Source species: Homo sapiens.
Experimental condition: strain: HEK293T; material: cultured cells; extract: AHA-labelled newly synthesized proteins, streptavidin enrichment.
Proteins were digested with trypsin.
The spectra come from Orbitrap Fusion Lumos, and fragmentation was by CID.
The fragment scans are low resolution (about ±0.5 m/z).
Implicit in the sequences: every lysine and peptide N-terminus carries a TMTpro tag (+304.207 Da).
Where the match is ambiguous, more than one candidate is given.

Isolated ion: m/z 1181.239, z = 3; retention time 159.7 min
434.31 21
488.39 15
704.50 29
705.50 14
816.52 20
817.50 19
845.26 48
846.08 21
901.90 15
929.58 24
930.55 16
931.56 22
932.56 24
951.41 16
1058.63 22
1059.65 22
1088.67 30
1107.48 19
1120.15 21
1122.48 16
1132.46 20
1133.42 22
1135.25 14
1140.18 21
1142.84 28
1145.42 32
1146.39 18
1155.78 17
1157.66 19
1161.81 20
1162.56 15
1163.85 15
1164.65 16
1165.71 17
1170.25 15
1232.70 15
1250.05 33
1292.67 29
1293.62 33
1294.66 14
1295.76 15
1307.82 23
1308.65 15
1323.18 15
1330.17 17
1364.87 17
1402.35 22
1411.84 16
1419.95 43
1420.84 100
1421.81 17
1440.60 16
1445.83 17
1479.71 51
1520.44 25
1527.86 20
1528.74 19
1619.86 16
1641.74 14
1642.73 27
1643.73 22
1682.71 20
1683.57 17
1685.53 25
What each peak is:
488.39 → y4
704.50 → y6 +SE
817.50 → y7 +L
931.56 → y8 +N
1292.67 → y11 +DDM
1641.74 → y14 +DSF
434.31 → b1 +E
816.52 → b5
929.58 → b6 +I
1058.63 → b7 +E
1445.83 → b10 +SNW
845.26 → b12++ +NE
1419.95 → b22++
1527.86 → b24++ +SE
705.50 → y6 13C
930.55 → b6 13C
Ranking: {"EPEGVIESNWNEIVDSFDDMNLSESLLR": "very likely, 90%"}
PTMs: only the fixed ones
Calculated monoisotopic mass: 3540.6891 Da
Backbone bonds with an ion: 12 of 27
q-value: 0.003
Protein match: Eukaryotic initiation factor 4A-I (EIF4A1, P60842)
Location: 18-45
Termini: one end was not made by the enzyme
Order taken from the database: P2-V5, S8-W10, N11-E12, I13-V14, D15-F17, D18-M20, S23-E24, S25-R28